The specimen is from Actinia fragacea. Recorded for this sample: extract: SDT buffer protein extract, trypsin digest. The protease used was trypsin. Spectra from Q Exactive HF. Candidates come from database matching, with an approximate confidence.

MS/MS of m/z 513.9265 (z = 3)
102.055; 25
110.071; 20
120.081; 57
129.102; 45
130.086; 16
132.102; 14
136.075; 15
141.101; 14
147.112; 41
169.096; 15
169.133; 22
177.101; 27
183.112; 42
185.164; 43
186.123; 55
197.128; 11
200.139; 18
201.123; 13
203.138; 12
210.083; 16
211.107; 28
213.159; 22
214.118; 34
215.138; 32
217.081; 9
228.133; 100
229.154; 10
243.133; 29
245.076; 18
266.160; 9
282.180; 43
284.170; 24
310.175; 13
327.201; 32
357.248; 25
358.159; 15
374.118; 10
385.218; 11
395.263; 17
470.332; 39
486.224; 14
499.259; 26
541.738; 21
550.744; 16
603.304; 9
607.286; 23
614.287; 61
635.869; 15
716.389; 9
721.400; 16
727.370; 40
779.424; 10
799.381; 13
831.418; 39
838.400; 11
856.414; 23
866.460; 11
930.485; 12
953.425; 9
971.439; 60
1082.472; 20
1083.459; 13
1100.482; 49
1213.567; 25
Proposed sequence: LNVLEDELDNTHK (firm, 99%)
Chemical formula: C65H106N18O25 | Theoretical neutral mass: 1538.7577 Da | Mass error: +0.0 ppm | Backbone bonds with an ion: 11 of 12 | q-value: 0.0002 | Residues whose order the peaks leave open: L1-N2
Peak identities: Imm-E (102.055), Imm-H (110.071), y1-H2O (129.102), y1-NH3 (130.086), y1 (147.112), VL-CO internal (185.164), NV-CO internal (186.123), a2 (200.139), b2-NH3 (211.107), VL internal (213.159), NV internal (214.118), LE-CO internal (215.138), ED-CO internal (217.081), b2 (228.133), LE internal (243.133), ED internal (245.076), y2-H2O (266.160), y2 (284.170), b3-NH3 (310.175), b3 (327.201), LED internal (358.159), EDE internal (374.118), y3 (385.218), y8++ (486.224), y4 (499.259), y9-H2O++ (541.738), y9++ (550.744), y10++ (607.286), y5 (614.287), y6 (727.370), y7-H2O (838.400), y7 (856.414), y8-H2O (953.425), y8 (971.439), y9-H2O (1082.472), y9-NH3 (1083.459), y9 (1100.482), y10 (1213.567)